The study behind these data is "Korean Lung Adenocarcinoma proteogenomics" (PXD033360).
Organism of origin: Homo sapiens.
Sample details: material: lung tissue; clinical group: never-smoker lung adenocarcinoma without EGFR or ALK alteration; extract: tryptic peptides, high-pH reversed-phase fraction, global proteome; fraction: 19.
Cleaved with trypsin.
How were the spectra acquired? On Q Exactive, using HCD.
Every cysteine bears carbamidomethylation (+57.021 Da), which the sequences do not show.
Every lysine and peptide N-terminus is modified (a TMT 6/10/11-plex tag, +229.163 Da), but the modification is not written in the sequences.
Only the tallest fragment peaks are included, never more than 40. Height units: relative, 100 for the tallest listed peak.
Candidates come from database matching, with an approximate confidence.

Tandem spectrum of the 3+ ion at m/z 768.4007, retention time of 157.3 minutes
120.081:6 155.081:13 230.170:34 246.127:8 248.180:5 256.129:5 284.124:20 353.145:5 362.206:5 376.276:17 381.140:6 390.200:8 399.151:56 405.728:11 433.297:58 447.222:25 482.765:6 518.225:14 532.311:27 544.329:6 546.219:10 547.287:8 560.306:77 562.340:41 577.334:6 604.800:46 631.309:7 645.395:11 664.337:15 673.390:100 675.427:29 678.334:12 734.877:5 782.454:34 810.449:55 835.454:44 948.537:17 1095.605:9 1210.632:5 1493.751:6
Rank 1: CGILHPGEDFLCLEGK
ID confidence: 0.60
Other contenders: CGIIHPGEDFLCLEGK, 0.35
The I/L forms fit the peaks equally well.
Precursor neutral mass: 2302.180 Da
Peaks accounted for under the best match: 120.081 -> imm. F, 155.081 -> int. PG, 230.170 -> whole tag, 284.124 -> int. PGE, 362.206 -> a1, 376.276 -> y1, 390.200 -> b1, 399.151 -> int. PGED, 405.728 -> b5++, 433.297 -> y2, 447.222 -> b2, 482.765 -> b7++, 532.311 -> a3, 544.329 -> y3-H2O, 546.219 -> int. PGEDF, 547.287 -> b8++, 560.306 -> b3, 562.340 -> y3, 604.800 -> b9++, 645.395 -> a4, 673.390 -> b4, 675.427 -> y4, 678.334 -> b10++, 734.877 -> b11++, 782.454 -> a5, 810.449 -> b5, 835.454 -> y5, 948.537 -> y6, 1095.605 -> y7, 1210.632 -> y8, 1493.751 -> y11